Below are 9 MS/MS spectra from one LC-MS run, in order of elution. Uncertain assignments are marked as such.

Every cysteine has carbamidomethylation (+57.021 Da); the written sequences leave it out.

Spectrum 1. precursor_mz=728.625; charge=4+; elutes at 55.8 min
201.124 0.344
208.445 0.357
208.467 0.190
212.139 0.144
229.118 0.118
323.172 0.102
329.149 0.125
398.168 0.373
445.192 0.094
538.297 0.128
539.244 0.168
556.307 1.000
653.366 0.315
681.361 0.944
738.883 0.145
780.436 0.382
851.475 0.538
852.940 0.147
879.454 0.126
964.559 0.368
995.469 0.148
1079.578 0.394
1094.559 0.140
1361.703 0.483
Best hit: KVQAEPPQTDIDLDPNADLAYNSLKR 90%
Backbone bonds with an ion: 10 of 25
Peak annotations: 201.124 = internal SL, 229.118 = internal DI, 323.172 = internal PPQ, 329.149 = internal QAE, 398.168 = internal DPNA, 445.192 = internal TDID, 538.297 = b5-H2O, 539.244 = internal PPQTD, 556.307 = b5, 653.366 = b6, 681.361 = y12++, 738.883 = y13++, 780.436 = y6, 851.475 = y7, 852.940 = y15++, 964.559 = y8, 1079.578 = y9, 1094.559 = b10, 1361.703 = y12

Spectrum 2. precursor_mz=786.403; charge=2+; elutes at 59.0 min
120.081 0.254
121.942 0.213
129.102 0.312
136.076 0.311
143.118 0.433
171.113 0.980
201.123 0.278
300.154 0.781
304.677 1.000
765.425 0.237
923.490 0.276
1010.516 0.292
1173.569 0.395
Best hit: AVEVYSSAFQTLEK 90%
Backbone bonds with an ion: 6 of 13
Peak annotations: 120.081 = immonium F, 129.102 = y1-H2O, 136.076 = immonium Y, 143.118 = a2, 171.113 = b2, 300.154 = b3, 765.425 = y6, 923.490 = y8, 1010.516 = y9, 1173.569 = y10

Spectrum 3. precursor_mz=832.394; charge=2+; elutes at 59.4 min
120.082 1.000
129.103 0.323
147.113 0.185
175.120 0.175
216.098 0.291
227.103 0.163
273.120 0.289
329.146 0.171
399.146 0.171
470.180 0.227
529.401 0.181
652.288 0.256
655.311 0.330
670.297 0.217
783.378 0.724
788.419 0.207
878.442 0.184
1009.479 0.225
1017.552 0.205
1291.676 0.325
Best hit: NM(ox)HATVIPEPATGFY 90%
Backbone bonds with an ion: 6 of 14
Peak annotations: 120.082 = immonium F, 227.103 = internal PE, 329.146 = y2, 399.146 = b3, 470.180 = b4, 652.288 = b6-H2O, 655.311 = y6, 670.297 = b6, 783.378 = b7, 1009.479 = b9

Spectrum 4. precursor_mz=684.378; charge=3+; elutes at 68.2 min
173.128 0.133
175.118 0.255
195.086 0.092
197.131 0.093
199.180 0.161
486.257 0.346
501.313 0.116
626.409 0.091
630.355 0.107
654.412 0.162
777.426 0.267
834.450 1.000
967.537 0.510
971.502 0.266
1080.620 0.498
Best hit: RLVWVPSELHGFEAAALR 90%
Backbone bonds with an ion: 8 of 17
Peak annotations: 175.118 = y1, 195.086 = internal HG, 486.257 = y9++, 501.313 = y5, 630.355 = y6, 654.412 = b5, 777.426 = y7, 834.450 = y8, 967.537 = b8, 971.502 = y9, 1080.620 = b9

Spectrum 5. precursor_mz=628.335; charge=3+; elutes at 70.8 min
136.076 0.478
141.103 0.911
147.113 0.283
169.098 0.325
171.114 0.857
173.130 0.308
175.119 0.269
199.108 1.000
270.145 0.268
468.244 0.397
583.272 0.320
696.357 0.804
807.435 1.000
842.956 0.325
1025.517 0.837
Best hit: TPAPLQHLDTLLDGTYK 90%
Backbone bonds with an ion: 7 of 16
Peak annotations: 136.076 = immonium Y, 141.103 = internal PA-CO, 147.113 = y1, 169.098 = internal PA, 171.114 = a2, 199.108 = b2, 270.145 = b3, 468.244 = y4, 583.272 = y5, 696.357 = y6, 807.435 = y14++, 842.956 = y15++, 1025.517 = y9

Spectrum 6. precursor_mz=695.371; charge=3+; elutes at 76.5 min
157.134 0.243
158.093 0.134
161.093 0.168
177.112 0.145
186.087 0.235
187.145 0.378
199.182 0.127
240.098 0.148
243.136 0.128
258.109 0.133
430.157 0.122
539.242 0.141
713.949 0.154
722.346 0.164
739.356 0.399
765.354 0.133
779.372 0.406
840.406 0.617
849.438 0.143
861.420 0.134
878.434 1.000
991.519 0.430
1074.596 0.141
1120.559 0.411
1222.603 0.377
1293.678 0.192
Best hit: ALLNVIHTPDAVTSLCFGR 90%
Backbone bonds with an ion: 5 of 18
Peak annotations: 157.134 = a2, 158.093 = y1-NH3, 539.242 = y4, 722.346 = y13-NH3++, 739.356 = y6, 840.406 = y7, 1074.596 = b10, 1222.603 = y11

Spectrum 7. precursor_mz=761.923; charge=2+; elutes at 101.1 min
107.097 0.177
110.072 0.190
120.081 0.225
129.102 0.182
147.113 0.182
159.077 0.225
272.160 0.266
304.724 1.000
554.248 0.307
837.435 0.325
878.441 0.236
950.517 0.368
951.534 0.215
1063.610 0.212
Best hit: TGLSTLLGILYEDK 99%
Backbone bonds with an ion: 7 of 13
Peak annotations: 129.102 = y1-H2O, 147.113 = y1, 159.077 = b2, 272.160 = b3, 554.248 = y4, 837.435 = y7, 950.517 = y8, 1063.610 = y9

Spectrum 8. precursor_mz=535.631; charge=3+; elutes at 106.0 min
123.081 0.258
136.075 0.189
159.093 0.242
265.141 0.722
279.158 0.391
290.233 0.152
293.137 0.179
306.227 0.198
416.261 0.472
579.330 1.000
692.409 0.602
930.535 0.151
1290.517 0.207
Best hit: VTGDLAGWIIYALGR 60%
Peak annotations: 136.075 = immonium Y, 159.093 = immonium W, 416.261 = y4, 579.330 = y5, 692.409 = y6

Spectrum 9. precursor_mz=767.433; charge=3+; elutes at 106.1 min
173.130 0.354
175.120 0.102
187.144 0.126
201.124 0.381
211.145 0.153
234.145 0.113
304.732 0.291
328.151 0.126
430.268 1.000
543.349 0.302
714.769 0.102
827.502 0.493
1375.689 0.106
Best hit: SLPETIISM(ox)ASLTLGNILPVSK 60%
Peak annotations: 173.130 = a2, 201.124 = b2, 211.145 = internal LP, 234.145 = y2, 328.151 = internal PET, 430.268 = y4, 543.349 = y5, 827.502 = y8

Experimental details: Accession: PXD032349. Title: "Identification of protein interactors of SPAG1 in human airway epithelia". The sample was prepared from Homo sapiens. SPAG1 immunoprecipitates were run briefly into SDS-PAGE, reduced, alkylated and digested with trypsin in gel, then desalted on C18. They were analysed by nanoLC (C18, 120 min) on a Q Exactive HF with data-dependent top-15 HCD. Enzymatic digestion was performed using trypsin. The peptide ions were fragmented by HCD; the mass spectrometer was Q Exactive HF.